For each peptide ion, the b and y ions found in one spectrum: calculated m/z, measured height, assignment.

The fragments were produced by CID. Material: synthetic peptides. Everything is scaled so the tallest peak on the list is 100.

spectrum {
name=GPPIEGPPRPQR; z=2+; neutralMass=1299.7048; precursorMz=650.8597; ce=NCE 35
n  Ion m/z  Abundance [%]  Ion
1  252.134  6  b_3
2  365.218  5  b_4
3  375.722  7  y_6^2
4  400.230  26  y_3
5  404.233  100  y_7^2
6  468.754  5  y_8^2
7  494.261  23  b_5
8  525.296  1  y_9^2
9  551.282  7  b_6
10  556.331  3  y_4
11  563.804  1  b_11^2
12  573.823  46  y_10^2
13  622.349  11  y_11^2
14  745.388  1  b_8
15  750.437  10  y_6
16  807.458  52  y_7
17  901.489  24  b_9
18  936.501  4  y_8
19  1049.585  7  y_9
20  1126.600  22  b_11
21  1146.638  5  y_10
}

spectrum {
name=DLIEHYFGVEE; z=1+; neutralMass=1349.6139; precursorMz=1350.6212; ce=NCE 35
n  Ion m/z  Abundance [%]  Ion
1  580.261  9  y_5
2  608.304  21  b_5
3  743.325  20  y_6
4  771.367  63  b_6
5  880.384  18  y_7
6  918.436  47  b_7
7  975.457  40  b_8
8  1009.426  7  y_8
9  1074.526  100  b_9
10  1122.510  4  y_9
11  1203.568  67  b_10
12  1235.594  14  y_10
}

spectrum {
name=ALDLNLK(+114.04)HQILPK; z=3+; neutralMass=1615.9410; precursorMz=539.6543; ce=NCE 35
n  Ion m/z  Abundance [%]  Ion
1  185.128  3  b_2
2  244.166  2  y_2
3  300.155  3  b_3
4  357.250  1  y_3
5  368.229  1  y_6^2
6  489.298  2  y_7^2
7  510.285  2  b_8^2
8  545.840  1  y_8^2
9  602.862  6  y_9^2
10  659.404  14  y_10^2
11  687.399  2  b_11^2
12  716.917  100  y_11^2
13  735.451  1  y_6
14  773.459  2  y_12^2
}